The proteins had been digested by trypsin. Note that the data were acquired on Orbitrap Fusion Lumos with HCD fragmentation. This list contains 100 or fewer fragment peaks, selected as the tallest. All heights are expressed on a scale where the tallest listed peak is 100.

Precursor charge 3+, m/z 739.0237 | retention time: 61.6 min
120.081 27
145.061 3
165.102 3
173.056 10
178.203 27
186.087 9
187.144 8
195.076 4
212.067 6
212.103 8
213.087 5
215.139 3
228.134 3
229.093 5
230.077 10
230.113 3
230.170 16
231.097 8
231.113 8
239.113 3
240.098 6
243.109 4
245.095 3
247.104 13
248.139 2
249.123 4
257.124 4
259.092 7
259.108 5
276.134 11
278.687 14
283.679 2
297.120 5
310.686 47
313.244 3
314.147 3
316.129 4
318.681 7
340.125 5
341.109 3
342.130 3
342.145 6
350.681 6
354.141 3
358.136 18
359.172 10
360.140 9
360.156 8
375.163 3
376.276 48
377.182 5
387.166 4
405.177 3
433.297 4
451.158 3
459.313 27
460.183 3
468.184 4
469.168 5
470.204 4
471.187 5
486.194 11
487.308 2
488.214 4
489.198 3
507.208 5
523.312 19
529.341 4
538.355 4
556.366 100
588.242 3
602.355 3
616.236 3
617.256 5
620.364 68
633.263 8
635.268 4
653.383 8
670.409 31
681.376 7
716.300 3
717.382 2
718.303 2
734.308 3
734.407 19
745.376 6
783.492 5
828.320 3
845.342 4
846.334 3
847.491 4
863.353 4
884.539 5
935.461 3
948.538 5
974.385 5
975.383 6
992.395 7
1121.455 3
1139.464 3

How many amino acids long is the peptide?
Residues: 17.

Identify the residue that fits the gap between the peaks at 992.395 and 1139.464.
Delta = 147.069; match: phenylalanine (F) (residue mass 147.068).

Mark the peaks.
- 120.081: Imm-F
- 145.061: a2
- 173.056: b2
- 186.087: internal GQ
- 187.144: internal TL-CO
- 212.067: b3-H2O
- 212.103: internal NP
- 213.087: internal TE-H2O
- 215.139: internal TL
- 228.134: internal LN
- 230.077: b3
- 230.113: internal QT
- 230.170: tag ion
- 231.097: internal TE
- 231.113: internal FT-H2O
- 243.109: internal GGQ
- 245.095: internal PM[+15.9949]
- 248.139: internal QF-CO
- 249.123: internal FT
- 257.124: internal QQ
- 259.092: internal EE
- 276.134: internal QF
- 278.687: y3-CH4SO++
- 310.686: y3++
- 314.147: internal GQQ
- 340.125: b4-H2O
- 341.109: b4-NH3
- 342.130: internal TEE-H2O
- 358.136: b4
- 359.172: internal QFT-H2O
- 360.140: internal TEE
- 376.276: y1
- 377.182: internal QFT
- 387.166: internal EFQ-H2O
- 405.177: internal EFQ
- 459.313: y2-CH4SO
- 468.184: b5-H2O
- 469.168: b5-NH3
- 486.194: b5
- 507.208: internal FTEE
- 523.312: y2
- 556.366: y3-CH4SO
- 602.355: y3-H2O
- 616.236: b6-NH3
- 620.364: y3
- 633.263: b6
- 670.409: y4-CH4SO
- 716.300: b7-H2O
- 717.382: y4-NH3
- 734.308: b7
- 734.407: y4
- 783.492: y5-CH4SO
- 845.342: b8-H2O
- 846.334: b8-NH3
- 847.491: y5
- 863.353: b8
- 884.539: y6-CH4SO
- 948.538: y6
- 974.385: b9-H2O
- 975.383: b9-H2O isotope
- 992.395: b9
- 1121.455: b10-H2O
- 1139.464: b10

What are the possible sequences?
DGGQQFTEEFQTLNPM[+15.9949]K[+229.1629]
P(correct): 0.99